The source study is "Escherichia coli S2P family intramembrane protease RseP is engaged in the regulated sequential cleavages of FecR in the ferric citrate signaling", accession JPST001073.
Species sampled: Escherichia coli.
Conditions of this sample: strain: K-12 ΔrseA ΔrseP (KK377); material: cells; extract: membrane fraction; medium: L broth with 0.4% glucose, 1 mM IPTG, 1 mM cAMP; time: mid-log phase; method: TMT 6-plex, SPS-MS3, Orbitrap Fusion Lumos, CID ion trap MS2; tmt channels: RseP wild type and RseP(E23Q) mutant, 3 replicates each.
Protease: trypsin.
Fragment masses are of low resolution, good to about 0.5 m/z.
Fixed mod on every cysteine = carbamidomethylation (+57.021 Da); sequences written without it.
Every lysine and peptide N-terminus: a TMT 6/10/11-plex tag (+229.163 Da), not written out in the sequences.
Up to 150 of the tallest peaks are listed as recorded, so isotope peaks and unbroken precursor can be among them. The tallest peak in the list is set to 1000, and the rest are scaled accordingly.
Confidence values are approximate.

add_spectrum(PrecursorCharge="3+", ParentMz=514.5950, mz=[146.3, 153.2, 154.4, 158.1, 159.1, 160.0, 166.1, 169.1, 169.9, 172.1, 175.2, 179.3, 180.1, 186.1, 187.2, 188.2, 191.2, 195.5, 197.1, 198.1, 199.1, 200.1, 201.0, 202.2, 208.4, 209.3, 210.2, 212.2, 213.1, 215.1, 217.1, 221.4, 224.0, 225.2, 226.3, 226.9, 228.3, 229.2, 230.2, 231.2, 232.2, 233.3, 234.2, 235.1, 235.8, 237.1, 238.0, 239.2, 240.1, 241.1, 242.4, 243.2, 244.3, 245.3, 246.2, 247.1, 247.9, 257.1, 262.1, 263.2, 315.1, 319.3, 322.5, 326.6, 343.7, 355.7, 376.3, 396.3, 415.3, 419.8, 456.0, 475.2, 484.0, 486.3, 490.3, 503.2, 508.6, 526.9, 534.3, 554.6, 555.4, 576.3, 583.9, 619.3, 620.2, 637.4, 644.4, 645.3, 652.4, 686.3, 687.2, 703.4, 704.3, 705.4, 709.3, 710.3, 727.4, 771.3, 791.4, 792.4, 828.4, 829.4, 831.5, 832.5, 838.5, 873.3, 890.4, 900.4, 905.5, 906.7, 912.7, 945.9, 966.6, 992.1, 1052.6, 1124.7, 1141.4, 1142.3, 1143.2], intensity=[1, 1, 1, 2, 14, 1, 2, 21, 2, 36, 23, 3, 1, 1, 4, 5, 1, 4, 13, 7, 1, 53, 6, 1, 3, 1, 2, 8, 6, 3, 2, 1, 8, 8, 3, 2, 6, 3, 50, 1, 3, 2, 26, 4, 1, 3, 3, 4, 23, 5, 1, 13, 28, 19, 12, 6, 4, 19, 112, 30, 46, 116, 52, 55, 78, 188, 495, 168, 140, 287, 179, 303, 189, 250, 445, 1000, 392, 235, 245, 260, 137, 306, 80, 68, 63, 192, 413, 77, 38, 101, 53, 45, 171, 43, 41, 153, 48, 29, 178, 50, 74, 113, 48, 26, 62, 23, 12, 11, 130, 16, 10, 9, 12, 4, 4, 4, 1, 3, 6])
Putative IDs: {"FFWQQTGQDR": "99%"}
Modified residues: only the fixed ones; Calculated mass: 1540.7626 Da; Cleavages seen: 5 of 9; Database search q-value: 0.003; Protein: Outer-membrane lipoprotein LolB (lolB, P61321); Residues: 71-80; Protein's organism: Escherichia coli; Order taken from the database: F1-W3, G7-D9
Assignments: 175.2 [y1], 343.7 [y6-H2O^2], 355.7 [b3^2], 419.8 [b4^2], 475.2 [y4], 484.0 [b5^2], 508.6 [p-H2O^3], 534.3 [b6^2], 576.3 [y5], 686.3 [y6-H2O], 687.2 [y6-H2O+i], 704.3 [y6], 705.4 [y6+i], 710.3 [b3], 838.5 [b4]